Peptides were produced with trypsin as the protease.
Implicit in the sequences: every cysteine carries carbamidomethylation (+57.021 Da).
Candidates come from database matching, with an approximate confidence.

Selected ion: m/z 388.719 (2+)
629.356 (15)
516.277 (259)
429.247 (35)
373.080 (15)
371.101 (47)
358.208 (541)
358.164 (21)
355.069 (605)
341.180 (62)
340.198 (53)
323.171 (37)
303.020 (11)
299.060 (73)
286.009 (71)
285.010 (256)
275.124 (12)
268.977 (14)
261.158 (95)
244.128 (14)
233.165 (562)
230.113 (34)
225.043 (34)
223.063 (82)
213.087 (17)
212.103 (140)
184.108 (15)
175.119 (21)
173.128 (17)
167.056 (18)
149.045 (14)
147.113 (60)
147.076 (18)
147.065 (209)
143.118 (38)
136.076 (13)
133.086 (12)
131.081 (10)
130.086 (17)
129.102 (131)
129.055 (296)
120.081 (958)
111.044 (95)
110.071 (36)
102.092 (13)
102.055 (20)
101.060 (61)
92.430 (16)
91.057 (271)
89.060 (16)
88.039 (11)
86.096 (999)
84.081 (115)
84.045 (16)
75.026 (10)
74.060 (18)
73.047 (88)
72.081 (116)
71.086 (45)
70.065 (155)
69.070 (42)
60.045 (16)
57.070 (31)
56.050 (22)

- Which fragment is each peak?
  - 60.045: imm. S
- 70.065: imm. P
- 84.081: imm. K-NH3
- 86.096: imm. L/I
- 120.081: imm. F
- 129.102: y1-H2O
- 130.086: y1-NH3
- 147.113: y1
- 184.108: int. PN-CO
- 212.103: int. PN
- 233.165: a2
- 244.128: y2-NH3
- 261.158: b2
- 340.198: y3-H2O
- 341.180: y3-NH3
- 358.208: y3
- 429.247: y4
- 516.277: b5
- 629.356: y6

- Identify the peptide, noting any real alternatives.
  FISAPNK
Match confidence: secure, 99%
Close rivals: none close

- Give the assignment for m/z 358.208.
  The signal at m/z 358.208 corresponds to y3, namely the last 3 residues (PNK), charge 1+.

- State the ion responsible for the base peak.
  You are looking at imm. L/I at m/z 86.096, which corresponds to the immonium ion of leucine or isoleucine.

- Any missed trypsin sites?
  Missed cleavages: none.